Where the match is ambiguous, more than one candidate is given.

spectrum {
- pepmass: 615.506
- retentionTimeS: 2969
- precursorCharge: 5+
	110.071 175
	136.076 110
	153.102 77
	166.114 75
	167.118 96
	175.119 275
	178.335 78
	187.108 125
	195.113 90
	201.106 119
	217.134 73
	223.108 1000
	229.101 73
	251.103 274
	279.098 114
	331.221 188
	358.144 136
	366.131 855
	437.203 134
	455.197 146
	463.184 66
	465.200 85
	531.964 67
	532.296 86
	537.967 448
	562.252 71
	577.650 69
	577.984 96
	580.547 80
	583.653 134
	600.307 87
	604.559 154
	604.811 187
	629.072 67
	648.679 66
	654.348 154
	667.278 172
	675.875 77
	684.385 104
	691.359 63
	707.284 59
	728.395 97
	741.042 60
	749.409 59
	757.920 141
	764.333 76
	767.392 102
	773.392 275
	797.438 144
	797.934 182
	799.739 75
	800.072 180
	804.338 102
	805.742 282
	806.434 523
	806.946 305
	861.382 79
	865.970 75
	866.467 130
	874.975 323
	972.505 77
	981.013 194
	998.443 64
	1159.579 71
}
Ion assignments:
110.07	H immonium
136.08	Y immonium
166.11	y2(2+)
167.12	internal PP-28
175.12	y1
195.11	internal PP
201.11	internal PM-28
223.11	a2
229.10	internal PM
251.10	b2
279.10	internal YD
331.22	y2
358.14	internal PME
366.13	b3
437.20	a4
455.20	internal PPME
465.20	b4
537.97	y11(3+)
562.25	b5
583.65	y12(3+)
654.35	y14(3+)
667.28	internal PPMEPD
675.88	y9-17(2+)
684.39	y9(2+)
707.28	internal PMEPDH
741.04	y16(3+)
749.41	y10-17(2+)
757.92	y10(2+)
773.39	y17(3+)
797.44	y11-18(2+)
797.93	y11-17(2+)
805.74	y18(3+)
865.97	y12-18(2+)
866.47	y12-17(2+)
874.98	y12(2+)
972.51	y14-17(2+)
981.01	y14(2+)
1159.58	y17(2+)
Interpretation: SYDVPPPPMEPDHPFYSNISK(+229.16)DRR
Confidence: almost certain
Could also be: nothing close
Modified residues: a TMT 6/10/11-plex tag on K21
Chemical formula: C135[13C]4H206N35[15N]O41S
Monoisotopic mass: 3072.4966 Da
Bonds covered: 14 of 23
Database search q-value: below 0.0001
Measured neutral mass: 3072.494 Da
Order not shown by the fragments: S1-Y2, M9-E10, P11-D12, Y16-D22

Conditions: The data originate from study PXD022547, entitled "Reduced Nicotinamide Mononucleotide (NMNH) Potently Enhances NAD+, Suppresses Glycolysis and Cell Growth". Origin (species): Homo sapiens. Conditions of this sample: material: cultured cells. Enzymatic digestion was performed using trypsin. Fragmentation: HCD; instrument: Orbitrap Fusion Lumos.